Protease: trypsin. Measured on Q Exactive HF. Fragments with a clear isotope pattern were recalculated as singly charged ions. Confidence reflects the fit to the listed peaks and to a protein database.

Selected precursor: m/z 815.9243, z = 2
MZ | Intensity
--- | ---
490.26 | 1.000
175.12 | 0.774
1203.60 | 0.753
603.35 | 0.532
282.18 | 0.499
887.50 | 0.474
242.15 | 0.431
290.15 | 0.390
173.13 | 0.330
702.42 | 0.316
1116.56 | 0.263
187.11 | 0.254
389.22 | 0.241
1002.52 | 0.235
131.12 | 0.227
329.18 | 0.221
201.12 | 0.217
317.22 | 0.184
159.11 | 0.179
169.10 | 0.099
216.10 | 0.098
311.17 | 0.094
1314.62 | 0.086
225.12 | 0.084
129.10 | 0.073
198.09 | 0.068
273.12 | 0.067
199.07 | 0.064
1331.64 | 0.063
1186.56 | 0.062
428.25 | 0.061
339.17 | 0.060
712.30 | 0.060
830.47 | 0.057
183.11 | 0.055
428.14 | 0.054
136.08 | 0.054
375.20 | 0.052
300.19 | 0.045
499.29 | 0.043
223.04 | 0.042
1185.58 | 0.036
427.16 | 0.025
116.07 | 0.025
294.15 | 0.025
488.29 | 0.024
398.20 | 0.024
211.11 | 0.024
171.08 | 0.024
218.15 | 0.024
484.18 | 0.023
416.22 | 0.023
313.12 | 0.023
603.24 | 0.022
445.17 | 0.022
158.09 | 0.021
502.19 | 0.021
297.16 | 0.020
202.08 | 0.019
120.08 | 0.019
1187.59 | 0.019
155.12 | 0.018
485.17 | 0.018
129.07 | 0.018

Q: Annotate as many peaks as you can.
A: 175.12 (y1), 290.15 (y2), 389.22 (y3), 490.26 (y4), 603.35 (y5), 702.42 (y6), 830.47 (y7), 887.50 (y8), 1002.52 (y9), 1116.56 (y10), 1203.60 (y11), 187.11 (b2), 300.19 (b3), 428.25 (b4), 158.09 (y1-17), 273.12 (y2-17), 1185.58 (y11-18), 1186.56 (y11-17), 169.10 (b2-18), 282.18 (b3-18), 159.11 (a2), 173.13 (internal-SL-28), 183.11 (internal-SL-18), 198.09 (internal-QS-18), 201.12 (internal-SL), 202.08 (internal-SN), 216.10 (internal-QS), 242.15 (internal-LQ), 311.17 (internal-SLQ-18), 329.18 (internal-SLQ), 416.22 (internal-SLQS), 445.17 (internal-QSND)

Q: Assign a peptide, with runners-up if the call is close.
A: VSLQSNDGQVITVDR, probability 0.99